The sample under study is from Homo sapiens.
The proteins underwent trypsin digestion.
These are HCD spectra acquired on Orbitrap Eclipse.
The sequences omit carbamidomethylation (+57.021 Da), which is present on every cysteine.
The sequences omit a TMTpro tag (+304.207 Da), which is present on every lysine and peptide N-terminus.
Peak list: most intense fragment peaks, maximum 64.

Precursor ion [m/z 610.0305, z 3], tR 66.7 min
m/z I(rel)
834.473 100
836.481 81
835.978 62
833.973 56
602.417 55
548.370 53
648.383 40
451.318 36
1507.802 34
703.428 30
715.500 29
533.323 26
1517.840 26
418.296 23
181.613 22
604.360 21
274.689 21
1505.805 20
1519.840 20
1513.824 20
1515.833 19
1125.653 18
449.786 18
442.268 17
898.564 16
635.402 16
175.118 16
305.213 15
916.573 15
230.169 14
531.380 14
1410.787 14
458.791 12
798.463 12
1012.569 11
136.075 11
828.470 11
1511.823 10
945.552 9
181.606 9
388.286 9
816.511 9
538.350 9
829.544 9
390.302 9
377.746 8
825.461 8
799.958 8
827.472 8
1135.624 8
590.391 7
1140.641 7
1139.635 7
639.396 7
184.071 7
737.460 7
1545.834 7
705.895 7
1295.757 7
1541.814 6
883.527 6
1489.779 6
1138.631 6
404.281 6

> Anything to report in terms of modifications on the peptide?
None.

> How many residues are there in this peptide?
It contains 10 residues.

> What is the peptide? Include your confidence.
LDAVLEEFKR
Match probability: 0.99
Could also be: nothing close

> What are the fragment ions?
y8++ at 648.383, b4 at 703.428, b2 at 533.323, b1 at 418.296, b3 at 604.360, y6 at 1125.653, y4++ at 442.268, y1 at 175.118, intact tag at 305.213, y9 at 1410.787, y5 at 1012.569, b6 at 945.552, b5 at 816.511, a1 at 390.302, y3++ at 377.746, y2-NH3 at 590.391, y3-NH3 at 737.460, y9++ at 705.895, y8 at 1295.757, y4 at 883.527

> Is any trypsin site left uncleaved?
Yes, 1; the enzyme did not cut after K9.